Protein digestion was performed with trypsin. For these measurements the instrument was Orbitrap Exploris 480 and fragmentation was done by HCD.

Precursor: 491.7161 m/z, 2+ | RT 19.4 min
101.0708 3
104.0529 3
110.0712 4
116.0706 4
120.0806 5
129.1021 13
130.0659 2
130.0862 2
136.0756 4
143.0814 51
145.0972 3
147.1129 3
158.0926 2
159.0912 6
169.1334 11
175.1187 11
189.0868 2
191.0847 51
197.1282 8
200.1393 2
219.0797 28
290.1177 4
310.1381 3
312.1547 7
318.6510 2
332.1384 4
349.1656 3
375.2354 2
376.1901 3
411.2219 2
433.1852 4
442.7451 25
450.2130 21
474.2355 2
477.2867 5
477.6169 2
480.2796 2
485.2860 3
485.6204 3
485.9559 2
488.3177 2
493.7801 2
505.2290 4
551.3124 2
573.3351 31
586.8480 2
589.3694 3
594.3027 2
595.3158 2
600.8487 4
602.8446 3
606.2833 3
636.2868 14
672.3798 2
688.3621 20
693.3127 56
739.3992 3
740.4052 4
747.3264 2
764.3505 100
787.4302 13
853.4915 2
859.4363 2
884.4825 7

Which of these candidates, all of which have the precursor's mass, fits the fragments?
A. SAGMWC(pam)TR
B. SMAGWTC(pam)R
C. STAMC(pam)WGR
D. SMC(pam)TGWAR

Option B: SMAGWTC(pam)R. Number of matched b and y ions: 4 for A, 9 for B, 2 for C and 3 for D.

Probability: 0.90
Ions assigned: 104.0529 [imm. M], 158.0926 [y1-NH3], 159.0912 [imm. W], 175.1187 [y1], 191.0847 [a2], 219.0797 [b2], 290.1177 [b3], 310.1381 [y4-NH3++], 318.6510 [y4++], 332.1384 [y2-NH3], 349.1656 [y2], 433.1852 [y3-NH3], 450.2130 [y3], 636.2868 [y4], 693.3127 [y5], 747.3264 [y6-NH3], 764.3505 [y6]